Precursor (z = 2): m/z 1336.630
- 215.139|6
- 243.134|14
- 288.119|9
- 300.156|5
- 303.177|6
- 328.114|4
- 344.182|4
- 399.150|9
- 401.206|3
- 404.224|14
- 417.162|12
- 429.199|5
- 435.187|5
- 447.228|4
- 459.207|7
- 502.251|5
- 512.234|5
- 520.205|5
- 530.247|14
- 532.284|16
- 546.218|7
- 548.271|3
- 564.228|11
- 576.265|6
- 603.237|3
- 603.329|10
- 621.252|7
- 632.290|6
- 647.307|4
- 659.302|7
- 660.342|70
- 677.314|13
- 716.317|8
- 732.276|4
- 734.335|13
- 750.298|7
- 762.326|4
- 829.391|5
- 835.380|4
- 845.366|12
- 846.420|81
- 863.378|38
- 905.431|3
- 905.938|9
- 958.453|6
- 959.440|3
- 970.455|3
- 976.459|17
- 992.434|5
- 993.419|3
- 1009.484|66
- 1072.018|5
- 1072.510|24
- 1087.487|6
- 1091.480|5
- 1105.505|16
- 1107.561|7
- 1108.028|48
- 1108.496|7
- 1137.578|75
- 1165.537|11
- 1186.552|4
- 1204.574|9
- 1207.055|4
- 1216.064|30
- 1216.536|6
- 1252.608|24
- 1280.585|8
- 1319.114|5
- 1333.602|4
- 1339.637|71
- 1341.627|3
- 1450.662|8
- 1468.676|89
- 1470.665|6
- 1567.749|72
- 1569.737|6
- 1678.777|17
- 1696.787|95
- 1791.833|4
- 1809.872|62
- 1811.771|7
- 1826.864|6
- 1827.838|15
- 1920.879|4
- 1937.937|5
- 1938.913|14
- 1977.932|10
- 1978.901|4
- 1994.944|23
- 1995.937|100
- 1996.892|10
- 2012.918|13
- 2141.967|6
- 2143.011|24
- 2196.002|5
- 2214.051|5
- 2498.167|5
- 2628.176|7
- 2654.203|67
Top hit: IETDAFGEIEVESDKYWGAQTQR 99%
PTMs: none; Molecular formula: C117H174N30O42; Intensity explained: 72%; Bond coverage: 19 of 22; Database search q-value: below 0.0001; Protein's organism: Sordaria macrospora; Measured neutral mass: 2671.245 Da
Matched peaks: 215.139 is a2, 243.134 is b2, 288.119 is int. TDA, 300.156 is int. GEI, 303.177 is y2, 344.182 is b3, 404.224 is y3, 417.162 is int. ETDA, 429.199 is int. GEIE, 435.187 is int. TDAF, 459.207 is b4, 502.251 is a5, 512.234 is b5-H2O, 530.247 is b5, 532.284 is y4, 659.302 is b6-H2O, 660.342 is y6, 677.314 is b6, 716.317 is b7-H2O, 734.335 is b7, 829.391 is y7-NH3, 835.380 is a8, 845.366 is b8-H2O, 846.420 is y7, 863.378 is b8, 958.453 is b9-H2O, 976.459 is b9, 1009.484 is y8, 1072.018 is y18++, 1087.487 is b10-H2O, 1105.505 is b10, 1137.578 is y9, 1186.552 is b11-H2O, 1204.574 is b11, 1207.055 is y21-NH3++, 1252.608 is y10, 1333.602 is b12, 1339.637 is y11, 1450.662 is y12-H2O, 1468.676 is y12, 1567.749 is y13, 1678.777 is y14-H2O, 1696.787 is y14, 1809.872 is y15, 1938.913 is y16, 1977.932 is y17-H2O, 1978.901 is y17-NH3, 1995.937 is y17, 2012.918 is b17, 2143.011 is y18, 2214.051 is y19

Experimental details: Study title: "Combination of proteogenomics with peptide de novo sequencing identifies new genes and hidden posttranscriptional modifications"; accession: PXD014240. The material is from Sordaria macrospora. Recorded for this sample: strain: R19027 (wild type); genotype: wild type; genome: PRJNA391581; material: mycelium; time: 7 days; medium: BMM liquid medium; method: trypsin digestion, pH 8. The proteins were cleaved with trypsin.